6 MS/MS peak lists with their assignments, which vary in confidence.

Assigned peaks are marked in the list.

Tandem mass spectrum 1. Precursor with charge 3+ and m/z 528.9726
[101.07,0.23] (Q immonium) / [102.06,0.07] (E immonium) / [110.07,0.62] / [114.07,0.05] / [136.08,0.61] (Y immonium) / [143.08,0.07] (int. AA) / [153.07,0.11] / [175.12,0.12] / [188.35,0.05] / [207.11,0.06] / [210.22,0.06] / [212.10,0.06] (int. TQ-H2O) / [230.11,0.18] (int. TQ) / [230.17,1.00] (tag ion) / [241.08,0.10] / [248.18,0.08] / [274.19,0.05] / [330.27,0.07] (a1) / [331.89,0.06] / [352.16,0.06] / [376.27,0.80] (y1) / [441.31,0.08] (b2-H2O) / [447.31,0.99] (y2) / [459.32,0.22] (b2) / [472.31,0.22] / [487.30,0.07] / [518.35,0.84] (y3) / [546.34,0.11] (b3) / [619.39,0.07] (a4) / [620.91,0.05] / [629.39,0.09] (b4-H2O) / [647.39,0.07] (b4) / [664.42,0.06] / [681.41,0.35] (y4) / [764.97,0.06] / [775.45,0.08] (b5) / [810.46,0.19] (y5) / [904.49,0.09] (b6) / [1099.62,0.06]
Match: K[TMT6plex]TSTQEYAAK[TMT6plex]
ID confidence: leaning, 75%
Other possibilities: [TMT6plex]-KTSTQEYAAK[TMT6plex] (doubtful, 25%)

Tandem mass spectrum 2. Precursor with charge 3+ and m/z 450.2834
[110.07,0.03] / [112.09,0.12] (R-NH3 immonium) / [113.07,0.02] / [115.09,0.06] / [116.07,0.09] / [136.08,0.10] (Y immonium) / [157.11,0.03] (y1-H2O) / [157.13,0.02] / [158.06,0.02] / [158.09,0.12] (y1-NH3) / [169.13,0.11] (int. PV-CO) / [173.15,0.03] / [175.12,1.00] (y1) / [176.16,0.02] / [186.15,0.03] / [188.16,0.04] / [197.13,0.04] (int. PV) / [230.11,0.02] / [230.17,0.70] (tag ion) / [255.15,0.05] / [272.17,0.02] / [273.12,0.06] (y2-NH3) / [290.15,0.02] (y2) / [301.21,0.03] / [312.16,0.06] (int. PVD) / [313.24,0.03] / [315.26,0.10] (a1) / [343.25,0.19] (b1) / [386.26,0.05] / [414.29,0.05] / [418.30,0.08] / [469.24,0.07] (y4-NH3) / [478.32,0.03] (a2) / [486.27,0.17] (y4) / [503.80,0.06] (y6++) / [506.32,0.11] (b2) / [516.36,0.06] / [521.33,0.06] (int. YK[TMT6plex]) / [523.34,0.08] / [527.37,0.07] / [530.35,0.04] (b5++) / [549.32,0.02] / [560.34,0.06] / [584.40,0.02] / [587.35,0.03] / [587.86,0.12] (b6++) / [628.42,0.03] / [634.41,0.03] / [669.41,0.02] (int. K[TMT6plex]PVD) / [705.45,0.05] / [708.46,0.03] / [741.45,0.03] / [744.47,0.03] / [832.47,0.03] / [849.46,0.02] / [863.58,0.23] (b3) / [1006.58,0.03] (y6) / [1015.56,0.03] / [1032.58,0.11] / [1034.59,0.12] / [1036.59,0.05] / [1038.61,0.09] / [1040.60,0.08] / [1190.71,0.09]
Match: [TMT6plex]-LYK[TMT6plex]PVDR
ID confidence: fairly confident, 95%
Other possibilities: none in contention

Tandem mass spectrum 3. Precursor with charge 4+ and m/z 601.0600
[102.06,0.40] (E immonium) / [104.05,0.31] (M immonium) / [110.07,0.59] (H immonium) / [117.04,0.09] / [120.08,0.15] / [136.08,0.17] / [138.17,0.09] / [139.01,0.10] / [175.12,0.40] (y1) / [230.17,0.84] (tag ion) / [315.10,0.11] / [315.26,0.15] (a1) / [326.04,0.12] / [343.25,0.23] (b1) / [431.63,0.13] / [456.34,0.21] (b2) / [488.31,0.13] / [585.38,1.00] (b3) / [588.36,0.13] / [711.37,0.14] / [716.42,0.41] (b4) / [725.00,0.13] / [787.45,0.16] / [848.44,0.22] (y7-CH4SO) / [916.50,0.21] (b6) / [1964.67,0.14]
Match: [TMT6plex]-LIEMAEIEPPHHELNPM[Oxidation]R
ID confidence: leaning, 75%
Other possibilities: [TMT6plex]-LIEMAEIEPPHHELNP[Oxidation]MR (doubtful, 5%)

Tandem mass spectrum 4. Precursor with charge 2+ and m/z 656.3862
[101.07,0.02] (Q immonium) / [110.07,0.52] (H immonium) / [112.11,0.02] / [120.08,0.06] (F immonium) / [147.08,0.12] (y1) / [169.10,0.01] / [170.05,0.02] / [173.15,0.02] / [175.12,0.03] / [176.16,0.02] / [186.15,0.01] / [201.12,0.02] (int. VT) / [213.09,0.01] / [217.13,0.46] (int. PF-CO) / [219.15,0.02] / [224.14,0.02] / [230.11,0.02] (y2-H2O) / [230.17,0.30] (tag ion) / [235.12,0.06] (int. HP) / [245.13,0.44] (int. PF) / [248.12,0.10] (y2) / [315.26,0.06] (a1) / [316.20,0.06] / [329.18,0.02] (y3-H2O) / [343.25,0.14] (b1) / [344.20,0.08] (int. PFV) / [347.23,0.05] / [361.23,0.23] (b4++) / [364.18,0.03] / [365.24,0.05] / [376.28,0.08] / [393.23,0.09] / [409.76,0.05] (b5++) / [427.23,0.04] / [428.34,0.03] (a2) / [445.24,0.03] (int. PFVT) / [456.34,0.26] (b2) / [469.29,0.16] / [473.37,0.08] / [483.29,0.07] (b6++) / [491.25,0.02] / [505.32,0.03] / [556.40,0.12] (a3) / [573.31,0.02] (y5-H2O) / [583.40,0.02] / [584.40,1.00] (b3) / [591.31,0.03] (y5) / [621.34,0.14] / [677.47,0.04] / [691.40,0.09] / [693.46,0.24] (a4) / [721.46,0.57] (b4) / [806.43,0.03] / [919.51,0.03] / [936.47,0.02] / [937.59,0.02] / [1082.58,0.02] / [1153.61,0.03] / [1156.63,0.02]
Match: [TMT6plex]-LLQHPFVTQ
ID confidence: confident, 99%
Other possibilities: none in contention

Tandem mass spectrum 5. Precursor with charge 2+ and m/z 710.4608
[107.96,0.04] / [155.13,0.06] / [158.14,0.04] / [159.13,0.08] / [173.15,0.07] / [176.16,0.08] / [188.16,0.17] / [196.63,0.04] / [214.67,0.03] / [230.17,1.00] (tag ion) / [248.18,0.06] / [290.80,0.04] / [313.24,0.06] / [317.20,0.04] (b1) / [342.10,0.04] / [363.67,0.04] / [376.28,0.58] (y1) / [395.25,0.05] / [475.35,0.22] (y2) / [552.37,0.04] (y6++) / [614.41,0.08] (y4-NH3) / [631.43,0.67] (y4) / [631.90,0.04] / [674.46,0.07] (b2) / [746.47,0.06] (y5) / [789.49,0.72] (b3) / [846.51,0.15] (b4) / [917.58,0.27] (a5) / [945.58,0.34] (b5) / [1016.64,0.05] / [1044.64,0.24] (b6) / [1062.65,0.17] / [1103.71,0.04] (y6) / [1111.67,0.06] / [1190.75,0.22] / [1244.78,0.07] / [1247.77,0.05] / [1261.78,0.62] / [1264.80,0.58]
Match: [TMT6plex]-SK[TMT6plex]N[Deamidated]GVVK[TMT6plex]
ID confidence: confident, 99%
Other possibilities: none in contention

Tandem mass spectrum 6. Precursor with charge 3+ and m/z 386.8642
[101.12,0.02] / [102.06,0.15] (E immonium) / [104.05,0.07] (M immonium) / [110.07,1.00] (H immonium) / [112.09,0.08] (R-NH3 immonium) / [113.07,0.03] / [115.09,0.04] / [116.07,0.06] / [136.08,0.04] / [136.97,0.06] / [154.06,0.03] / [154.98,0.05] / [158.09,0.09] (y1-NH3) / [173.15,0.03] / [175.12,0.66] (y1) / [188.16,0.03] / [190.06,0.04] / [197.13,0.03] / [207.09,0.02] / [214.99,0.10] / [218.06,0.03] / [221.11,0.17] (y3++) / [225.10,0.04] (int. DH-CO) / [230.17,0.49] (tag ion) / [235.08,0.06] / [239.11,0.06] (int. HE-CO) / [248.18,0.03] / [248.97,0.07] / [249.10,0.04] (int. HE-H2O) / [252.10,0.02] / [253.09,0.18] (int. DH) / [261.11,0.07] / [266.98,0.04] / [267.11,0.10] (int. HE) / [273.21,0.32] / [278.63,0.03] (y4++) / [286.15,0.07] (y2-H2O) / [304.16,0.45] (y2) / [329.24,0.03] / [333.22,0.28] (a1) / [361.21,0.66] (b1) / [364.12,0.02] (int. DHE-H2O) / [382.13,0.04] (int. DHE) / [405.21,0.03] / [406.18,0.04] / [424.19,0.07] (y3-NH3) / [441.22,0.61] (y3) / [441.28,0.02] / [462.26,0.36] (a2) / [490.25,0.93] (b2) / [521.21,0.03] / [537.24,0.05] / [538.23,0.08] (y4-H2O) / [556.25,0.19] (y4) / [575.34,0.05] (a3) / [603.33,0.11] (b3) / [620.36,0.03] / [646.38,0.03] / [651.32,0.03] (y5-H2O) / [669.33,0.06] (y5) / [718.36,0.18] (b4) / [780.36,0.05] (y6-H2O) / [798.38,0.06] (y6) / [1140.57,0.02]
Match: [TMT6plex]-MELDHER
ID confidence: confident, 99%
Other possibilities: none in contention

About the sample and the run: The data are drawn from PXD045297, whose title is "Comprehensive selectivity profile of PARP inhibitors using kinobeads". Source organism: Homo sapiens. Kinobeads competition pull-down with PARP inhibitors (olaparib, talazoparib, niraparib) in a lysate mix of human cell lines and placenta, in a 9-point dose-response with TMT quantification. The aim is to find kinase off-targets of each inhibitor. Lysate mix (HEK293, K-562, placenta, HepG2) incubated with kinobeads and inhibitor dose series (30 uM start, 5-fold dilution); TMT labelled, no offline fractionation, Orbitrap LC-MS/MS. Enzyme: trypsin.